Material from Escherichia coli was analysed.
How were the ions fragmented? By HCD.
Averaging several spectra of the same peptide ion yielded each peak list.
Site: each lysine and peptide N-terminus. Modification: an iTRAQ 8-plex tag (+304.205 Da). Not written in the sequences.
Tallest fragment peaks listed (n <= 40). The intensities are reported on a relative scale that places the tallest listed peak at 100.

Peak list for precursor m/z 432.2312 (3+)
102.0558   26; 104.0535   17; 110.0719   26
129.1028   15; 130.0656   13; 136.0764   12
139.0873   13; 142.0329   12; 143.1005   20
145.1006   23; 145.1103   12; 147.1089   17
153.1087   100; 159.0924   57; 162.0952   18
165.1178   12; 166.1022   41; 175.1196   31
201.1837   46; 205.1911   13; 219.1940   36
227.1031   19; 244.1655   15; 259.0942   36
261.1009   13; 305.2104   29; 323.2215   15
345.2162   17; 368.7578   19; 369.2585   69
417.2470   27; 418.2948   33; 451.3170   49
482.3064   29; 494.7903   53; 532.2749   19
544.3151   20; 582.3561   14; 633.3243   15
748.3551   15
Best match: IEDTDLER
Confidence in the match: 90%
Modified residues: only the fixed ones | Molecular formula: C47[13C]7H91N14[15N]O21 | Theoretical neutral mass: 1293.6719 Da | Matched intensity: 18% | Backbone bonds with an ion: 6 of 7 | Order taken from the database: L6-E7
Ions assigned: {"E immonium": 102.0558, "y1": 175.1196, "intact tag": 305.2104, "y3": 417.2470, "b1": 418.2948, "y4": 532.2749, "y5": 633.3243, "y6": 748.3551}